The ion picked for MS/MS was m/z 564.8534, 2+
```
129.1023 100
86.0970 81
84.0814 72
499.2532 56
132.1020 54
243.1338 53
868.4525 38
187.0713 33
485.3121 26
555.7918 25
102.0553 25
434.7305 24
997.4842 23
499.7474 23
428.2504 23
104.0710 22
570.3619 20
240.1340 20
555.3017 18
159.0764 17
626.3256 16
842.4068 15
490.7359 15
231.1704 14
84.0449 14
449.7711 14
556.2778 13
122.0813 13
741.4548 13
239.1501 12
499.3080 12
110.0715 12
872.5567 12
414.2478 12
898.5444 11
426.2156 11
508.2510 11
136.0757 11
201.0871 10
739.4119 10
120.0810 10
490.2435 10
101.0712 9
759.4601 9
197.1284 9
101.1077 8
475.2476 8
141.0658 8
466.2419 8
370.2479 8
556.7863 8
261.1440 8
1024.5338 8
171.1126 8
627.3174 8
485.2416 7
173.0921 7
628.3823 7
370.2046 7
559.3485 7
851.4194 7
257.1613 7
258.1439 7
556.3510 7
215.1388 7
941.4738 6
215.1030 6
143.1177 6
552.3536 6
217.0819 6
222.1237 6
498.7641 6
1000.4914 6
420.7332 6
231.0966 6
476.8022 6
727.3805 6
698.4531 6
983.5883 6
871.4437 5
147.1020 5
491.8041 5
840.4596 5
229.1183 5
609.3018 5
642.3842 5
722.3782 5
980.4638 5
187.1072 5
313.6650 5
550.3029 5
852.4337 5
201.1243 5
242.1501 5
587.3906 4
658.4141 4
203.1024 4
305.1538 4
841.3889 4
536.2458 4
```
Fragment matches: 84.0449 = imm(E-H2O), 84.0814 = imm(K-NH3), 86.0970 = imm(L/I), 101.0712 = imm(Q), 101.1077 = a1, 102.0553 = imm(E), 132.1020 = y1, 231.1704 = y2, 239.1501 = b2-H2O, 240.1340 = b2-NH3, 257.1613 = b2, 370.2479 = b3, 414.2478 = b7^2+, 428.2504 = VKEA internal, 449.7711 = b8^2+, 491.8041 = y9-H2O^2+, 499.3080 = b9^2+, 552.3536 = b5-H2O, 559.3485 = y5, 570.3619 = b5, 658.4141 = y6, 698.4531 = b6, 741.4548 = y7-H2O, 759.4601 = y7, 872.5567 = y8, 898.5444 = b8, 983.5883 = y9-NH3
Proposed peptide: KQLTVKEAVL [99%]
PTMs: none
Elemental formula: C51H93N13O15
Share of listed intensity explained: 35%
Bond coverage: 8 of 9
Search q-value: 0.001
Organism: Homo sapiens
Observed mass: 1127.692 Da

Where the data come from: The sample was sourced from Homo sapiens. Sample conditions: strain: HMy2.C1R transfected with HLA-B*40:02; material: B lymphoblastoid cells; extract: HLA class I-bound peptides (W6/32 immunoaffinity, acid elution). Sample preparation did not include digestion with a protease. Fragmentation: HCD; instrument: Q Exactive.